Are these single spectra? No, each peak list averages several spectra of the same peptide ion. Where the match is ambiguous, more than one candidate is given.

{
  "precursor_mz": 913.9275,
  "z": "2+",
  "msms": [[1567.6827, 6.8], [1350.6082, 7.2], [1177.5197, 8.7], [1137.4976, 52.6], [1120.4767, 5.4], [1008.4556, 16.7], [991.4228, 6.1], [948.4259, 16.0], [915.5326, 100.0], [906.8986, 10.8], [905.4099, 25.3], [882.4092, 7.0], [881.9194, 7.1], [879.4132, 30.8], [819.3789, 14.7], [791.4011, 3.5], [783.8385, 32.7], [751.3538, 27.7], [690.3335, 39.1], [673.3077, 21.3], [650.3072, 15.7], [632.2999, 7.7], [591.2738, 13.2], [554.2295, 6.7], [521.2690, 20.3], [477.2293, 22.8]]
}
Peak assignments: {"521.2690": "y4", "650.3072": "y5", "751.3538": "y6", "879.4132": "y7", "1008.4556": "y8", "1137.4976": "y9", "1350.6082": "y11", "783.8385": "y13++", "477.2293": "b4", "591.2738": "b5", "690.3335": "b6", "819.3789": "b7", "948.4259": "b8", "1177.5197": "b10", "632.2999": "y5-H2O", "991.4228": "y8-NH3", "1120.4767": "y9-NH3", "673.3077": "b6-NH3", "881.9194": "prec-CH4SO++", "905.4099": "prec-NH3++", "882.4092": "prec-CH4SO++ 13C"}
Putative IDs: {"FISENVEEQTEQVM[+15.9949]K": "99%"}
Molecular formula: C77H123N19O30S
Intensity explained: 76%
Bond coverage: 9 of 14

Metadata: The sample derives from Zea mays. Peptide fragmentation: CID.